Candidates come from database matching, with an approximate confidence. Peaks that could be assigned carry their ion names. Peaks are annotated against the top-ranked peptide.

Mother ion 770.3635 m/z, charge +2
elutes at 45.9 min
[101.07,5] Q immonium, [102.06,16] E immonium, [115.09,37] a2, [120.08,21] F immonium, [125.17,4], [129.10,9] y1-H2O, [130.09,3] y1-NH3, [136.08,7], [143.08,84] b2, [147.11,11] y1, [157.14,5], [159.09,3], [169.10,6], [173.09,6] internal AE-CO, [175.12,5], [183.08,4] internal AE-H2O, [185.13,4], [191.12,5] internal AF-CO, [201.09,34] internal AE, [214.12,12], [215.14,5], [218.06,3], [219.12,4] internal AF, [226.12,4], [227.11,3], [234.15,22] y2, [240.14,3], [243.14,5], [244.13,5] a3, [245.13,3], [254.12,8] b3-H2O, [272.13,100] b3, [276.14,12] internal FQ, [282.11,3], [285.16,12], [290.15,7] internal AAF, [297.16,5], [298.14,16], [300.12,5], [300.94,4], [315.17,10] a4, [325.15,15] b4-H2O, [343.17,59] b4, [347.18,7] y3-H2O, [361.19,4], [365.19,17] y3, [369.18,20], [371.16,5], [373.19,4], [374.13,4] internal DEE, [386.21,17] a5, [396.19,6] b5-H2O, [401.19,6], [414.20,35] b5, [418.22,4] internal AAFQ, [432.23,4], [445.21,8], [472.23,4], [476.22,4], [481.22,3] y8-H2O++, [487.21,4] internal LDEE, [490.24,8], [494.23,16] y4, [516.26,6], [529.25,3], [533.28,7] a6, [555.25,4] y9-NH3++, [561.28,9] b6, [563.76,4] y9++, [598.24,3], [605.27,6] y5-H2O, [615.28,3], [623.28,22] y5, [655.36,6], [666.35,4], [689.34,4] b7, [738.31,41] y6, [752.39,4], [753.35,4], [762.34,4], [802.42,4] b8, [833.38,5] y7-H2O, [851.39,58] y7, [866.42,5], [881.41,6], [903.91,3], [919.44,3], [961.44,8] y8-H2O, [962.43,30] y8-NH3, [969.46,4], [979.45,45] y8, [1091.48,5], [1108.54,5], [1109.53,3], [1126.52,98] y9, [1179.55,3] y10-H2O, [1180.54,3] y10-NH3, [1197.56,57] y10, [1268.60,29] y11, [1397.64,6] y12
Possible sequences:
1. AAEAAFQLDEEMSK, probability 99%
Calculated monoisotopic mass: 1538.6923 Da
Mass error: +13.1 ppm
Organism: Carnobacterium maltaromaticum

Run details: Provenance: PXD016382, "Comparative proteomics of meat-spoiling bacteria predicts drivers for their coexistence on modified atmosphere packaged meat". Sample conditions: material: bacterial cells; medium: meat simulation medium; time: exponential growth phase. Proteins were proteolysed with trypsin. Fragmentation by HCD; spectra measured on Q Exactive HF-X.